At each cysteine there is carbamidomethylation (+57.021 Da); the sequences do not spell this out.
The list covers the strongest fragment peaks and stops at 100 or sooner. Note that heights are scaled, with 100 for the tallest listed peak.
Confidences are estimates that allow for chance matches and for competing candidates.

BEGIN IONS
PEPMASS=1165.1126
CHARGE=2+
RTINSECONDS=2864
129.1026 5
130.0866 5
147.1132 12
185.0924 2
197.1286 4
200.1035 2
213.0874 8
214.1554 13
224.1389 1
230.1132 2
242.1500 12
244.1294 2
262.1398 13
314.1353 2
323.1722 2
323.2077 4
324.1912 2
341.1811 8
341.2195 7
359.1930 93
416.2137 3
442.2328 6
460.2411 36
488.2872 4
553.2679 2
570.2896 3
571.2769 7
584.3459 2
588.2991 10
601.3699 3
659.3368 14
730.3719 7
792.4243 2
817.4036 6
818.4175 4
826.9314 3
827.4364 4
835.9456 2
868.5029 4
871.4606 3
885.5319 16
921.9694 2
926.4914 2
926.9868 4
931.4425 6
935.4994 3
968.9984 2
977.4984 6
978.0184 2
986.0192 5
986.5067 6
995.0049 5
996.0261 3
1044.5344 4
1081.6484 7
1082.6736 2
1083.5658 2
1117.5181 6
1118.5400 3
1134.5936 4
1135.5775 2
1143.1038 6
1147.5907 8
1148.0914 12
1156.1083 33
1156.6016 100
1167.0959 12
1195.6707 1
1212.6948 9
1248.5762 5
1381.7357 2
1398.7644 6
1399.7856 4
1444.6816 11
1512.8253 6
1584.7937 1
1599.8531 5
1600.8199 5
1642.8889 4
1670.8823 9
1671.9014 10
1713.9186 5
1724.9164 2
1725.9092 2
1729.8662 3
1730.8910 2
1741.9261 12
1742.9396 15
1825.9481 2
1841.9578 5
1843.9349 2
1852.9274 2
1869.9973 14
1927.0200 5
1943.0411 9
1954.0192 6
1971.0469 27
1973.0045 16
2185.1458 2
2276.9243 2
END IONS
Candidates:
1) QIVFLQRPVMWNSAAQTPDK 99%
Calculated monoisotopic mass: 2328.2049 Da
Precursor error: +2.5 ppm
Intensity explained: 84%
Protein match: Raftlin-2 (RFTN2, Q52LD8)
Organism: Homo sapiens
Order taken from the database: Q1-I2, Q6-R7, P8-V9
Assigned peaks:
147.1132 → y_1
262.1398 → y_2
359.1930 → y_3
460.2411 → y_4
588.2991 → y_5
659.3368 → y_6
730.3719 → y_7
817.4036 → y_8
931.4425 → y_9
1117.5181 → y_10
1248.5762 → y_11
1444.6816 → y_13
1841.9578 → y_16
995.0049 → y_17²⁺
1044.5344 → y_18²⁺
242.1500 → b_2
341.2195 → b_3
488.2872 → b_4
601.3699 → b_5
885.5319 → b_7
1081.6484 → b_9
1212.6948 → b_10
1398.7644 → b_11
1512.8253 → b_12
1599.8531 → b_13
1670.8823 → b_14
835.9456 → b_14²⁺
1741.9261 → b_15
871.4606 → b_15²⁺
1869.9973 → b_16
935.4994 → b_16²⁺
1971.0469 → b_17
986.0192 → b_17²⁺
129.1026 → y_1-H2O
130.0866 → y_1-NH3
244.1294 → y_2-H2O
341.1811 → y_3-H2O
442.2328 → y_4-H2O
570.2896 → y_5-H2O
571.2769 → y_5-NH3
986.5067 → y_17-NH3²⁺
224.1389 → b_2-H2O
323.2077 → b_3-H2O
324.1912 → b_3-NH3
584.3459 → b_5-NH3
868.5029 → b_7-NH3
1195.6707 → b_10-NH3
1381.7357 → b_11-NH3
826.9314 → b_14-H2O²⁺
827.4364 → b_14-NH3²⁺
1724.9164 → b_15-NH3
1852.9274 → b_16-NH3
926.4914 → b_16-H2O²⁺
926.9868 → b_16-NH3²⁺
1954.0192 → b_17-NH3
977.4984 → b_17-NH3²⁺
214.1554 → a_2
1642.8889 → a_14
1713.9186 → a_15
1943.0411 → a_17
1156.1083 → prec-H2O²⁺
1156.6016 → prec-NH3²⁺
185.0924 → internal-PD-CO
197.1286 → internal-PV
200.1035 → internal-AQ
213.0874 → internal-PD
230.1132 → internal-QT
314.1353 → internal-TPD
1725.9092 → b_15-NH3 iso1
1742.9396 → b_15 iso1

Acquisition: The material is from Homo sapiens. Protease: trypsin. MS/MS fragmentation: HCD.